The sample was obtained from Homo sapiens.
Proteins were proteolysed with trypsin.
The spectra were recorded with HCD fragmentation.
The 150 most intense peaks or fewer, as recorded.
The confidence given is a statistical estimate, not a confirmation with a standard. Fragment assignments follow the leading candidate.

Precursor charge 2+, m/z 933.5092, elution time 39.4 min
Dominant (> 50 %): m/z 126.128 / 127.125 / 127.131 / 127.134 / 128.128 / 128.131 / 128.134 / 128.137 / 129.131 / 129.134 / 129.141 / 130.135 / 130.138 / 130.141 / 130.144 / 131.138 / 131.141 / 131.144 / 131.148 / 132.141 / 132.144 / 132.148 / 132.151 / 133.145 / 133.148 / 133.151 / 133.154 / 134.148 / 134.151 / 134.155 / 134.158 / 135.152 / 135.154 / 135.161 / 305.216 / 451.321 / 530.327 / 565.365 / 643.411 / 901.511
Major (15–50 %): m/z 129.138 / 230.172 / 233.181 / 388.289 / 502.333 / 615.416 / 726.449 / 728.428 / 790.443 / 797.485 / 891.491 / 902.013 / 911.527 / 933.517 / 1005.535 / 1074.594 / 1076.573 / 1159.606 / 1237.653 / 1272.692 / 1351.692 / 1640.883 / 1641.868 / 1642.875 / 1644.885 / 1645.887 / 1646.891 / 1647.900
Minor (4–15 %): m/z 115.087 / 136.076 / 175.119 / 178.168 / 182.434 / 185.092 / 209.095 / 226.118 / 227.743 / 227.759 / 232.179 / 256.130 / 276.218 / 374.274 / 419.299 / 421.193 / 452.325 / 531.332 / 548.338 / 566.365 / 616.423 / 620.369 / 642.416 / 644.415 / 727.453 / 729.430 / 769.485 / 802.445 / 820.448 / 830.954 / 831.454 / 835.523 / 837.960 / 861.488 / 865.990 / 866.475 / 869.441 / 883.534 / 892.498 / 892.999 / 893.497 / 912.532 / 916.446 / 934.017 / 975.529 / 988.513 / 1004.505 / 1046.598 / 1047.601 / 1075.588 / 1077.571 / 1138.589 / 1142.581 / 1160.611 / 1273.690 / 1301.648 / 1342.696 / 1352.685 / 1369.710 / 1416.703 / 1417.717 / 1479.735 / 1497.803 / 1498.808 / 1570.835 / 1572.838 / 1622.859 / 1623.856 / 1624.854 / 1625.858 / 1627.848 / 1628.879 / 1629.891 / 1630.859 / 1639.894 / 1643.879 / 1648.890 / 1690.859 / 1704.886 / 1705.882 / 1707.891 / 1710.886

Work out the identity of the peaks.
451.32 [y1 +K(tmtpro)]; 565.37 [y2 +N]; 728.43 [y3 +Y]; 891.49 [y4 +Y]; 1005.54 [y5 +N]; 1076.57 [y6 +A]; 530.33 [b2 +(tmtpro)-PQ]; 643.41 [b3 +L]; 790.44 [b4 +M(ox)]; 861.49 [b5 +A]; 975.53 [b6 +N]; 1138.59 [b7 +Y]; 1301.65 [b8 +Y]; 548.34 [y2-NH3]; 988.51 [y5-NH3]; 1159.61 [y7-CH4SO]; 1272.69 [y8-CH4SO]; 726.45 [b4-CH4SO]; 797.49 [b5-CH4SO]; 911.53 [b6-CH4SO]; 1074.59 [b7-CH4SO]; 1237.65 [b8-CH4SO]; 1351.69 [b9-CH4SO]; 374.27 [a1]; 502.33 [a2]; 615.42 [a3]; 901.51 [p-CH4SO++]; 136.08 [Imm-Y]; 305.22 [intact tag]; 126.13 [reporter ion]; 127.13 [reporter ion]; 127.13 [reporter ion]; 127.13 [reporter ion]; 128.13 [reporter ion]; 128.13 [reporter ion]; 128.13 [reporter ion]; 128.14 [reporter ion]; 129.13 [reporter ion]; 129.13 [reporter ion]; 129.14 [reporter ion]; 129.14 [reporter ion]; 130.14 [reporter ion]; 130.14 [reporter ion]; 130.14 [reporter ion]; 130.14 [reporter ion]; 131.14 [reporter ion]; 131.14 [reporter ion]; 131.14 [reporter ion]; 131.15 [reporter ion]; 132.14 [reporter ion]; 132.14 [reporter ion]; 132.15 [reporter ion]; 132.15 [reporter ion]; 133.15 [reporter ion]; 133.15 [reporter ion]; 133.15 [reporter ion]; 133.15 [reporter ion]; 134.15 [reporter ion]; 134.15 [reporter ion]; 134.16 [reporter ion]; 134.16 [reporter ion]; 135.15 [reporter ion]; 135.15 [reporter ion]; 135.16 [reporter ion]; 452.33 [y1 M+1]; 531.33 [b2 M+1]; 566.37 [y2 M+1]; 616.42 [a3 M+1]; 644.42 [b3 M+1]; 727.45 [b4-CH4SO M+1]; 729.43 [y3 M+1]; 892.50 [y4 M+1]; 893.50 [y4 M+2]; 902.01 [p-CH4SO++ M+1]; 912.53 [b6-CH4SO M+1]; 1077.57 [y6 M+1]; 1160.61 [y7-CH4SO M+1]; 1273.69 [y8-CH4SO M+1]; 1352.69 [b9-CH4SO M+1]

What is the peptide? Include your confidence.
- (tmtpro)-PQLM(ox)ANYYNK(tmtpro) [firm]

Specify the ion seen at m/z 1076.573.
Peak at m/z 1076.573, assigned y6: the last 6 residues (ANYYNK), charge 1+.

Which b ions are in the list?
b2, b3, b4, b5, b6, b7 and b8.

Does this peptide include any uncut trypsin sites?
There are none.

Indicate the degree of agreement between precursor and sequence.
The mass error is +1.9 ppm, as the calculated m/z is 933.5074.